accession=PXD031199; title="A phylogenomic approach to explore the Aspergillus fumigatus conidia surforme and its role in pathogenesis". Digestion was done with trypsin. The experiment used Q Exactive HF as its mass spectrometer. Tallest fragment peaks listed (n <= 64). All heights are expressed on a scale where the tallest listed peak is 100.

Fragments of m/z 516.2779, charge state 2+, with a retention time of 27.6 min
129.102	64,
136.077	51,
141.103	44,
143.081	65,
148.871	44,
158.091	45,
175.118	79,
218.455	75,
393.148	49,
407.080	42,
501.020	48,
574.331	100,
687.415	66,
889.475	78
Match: AASDITVQAR
Assignment confidence: fairly high
Elemental formula: C42H74N14O16
Precursor mass error: +0.5 ppm
Intensity explained: 51%
Bonds covered: 4 of 9
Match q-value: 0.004
Observed mass: 1030.541 Da
Order not fixed by the main ion series: S3-D4, T6-A9
Matched peaks: 175.12: y1, 574.33: y5, 687.42: y6, 889.48: y8, 143.08: b2, 158.09: y1-NH3